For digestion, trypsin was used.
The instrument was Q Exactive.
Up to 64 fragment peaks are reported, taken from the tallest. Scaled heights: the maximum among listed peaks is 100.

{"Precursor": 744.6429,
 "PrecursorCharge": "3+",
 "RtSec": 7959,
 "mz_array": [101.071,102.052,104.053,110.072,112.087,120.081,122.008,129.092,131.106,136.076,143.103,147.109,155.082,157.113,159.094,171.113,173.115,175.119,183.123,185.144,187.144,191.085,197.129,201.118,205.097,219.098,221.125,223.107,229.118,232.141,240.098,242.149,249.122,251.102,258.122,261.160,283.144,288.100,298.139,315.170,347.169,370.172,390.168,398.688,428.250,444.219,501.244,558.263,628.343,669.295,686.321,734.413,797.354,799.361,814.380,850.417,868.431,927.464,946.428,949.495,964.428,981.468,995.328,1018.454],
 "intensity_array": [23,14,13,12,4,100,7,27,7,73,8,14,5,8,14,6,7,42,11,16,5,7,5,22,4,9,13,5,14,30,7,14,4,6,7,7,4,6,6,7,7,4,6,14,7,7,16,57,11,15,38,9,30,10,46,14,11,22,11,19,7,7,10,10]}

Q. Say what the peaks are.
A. imm Q = 101.071, imm M = 104.053, imm R-NH3 = 112.087, imm F = 120.081, imm Y = 136.076, internal GP = 155.082, y(1) = 175.119, b(2) = 229.118, internal IQ = 242.149, internal FI = 261.160, y(3)-NH3 = 370.172, y(8)-H2O^2 = 398.688, y(4) = 444.219, y(5) = 501.244, y(6) = 558.263, y(7)-NH3 = 669.295, y(7) = 686.321, y(8)-NH3 = 797.354, y(8) = 814.380, y(9) = 927.464, b(8) = 995.328

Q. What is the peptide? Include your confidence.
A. {"IDC(mmts)DNMEQYFIQQGGGPDR": "99%"}

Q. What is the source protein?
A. ATP-dependent RNA helicase DDX1 (DDX1, Q90WU3), residues 517 to 535.

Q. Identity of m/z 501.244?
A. The peak at m/z 501.244 is y(5): the last 5 residues (GGPDR), charge 1+.

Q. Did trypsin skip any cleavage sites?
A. Count: 0.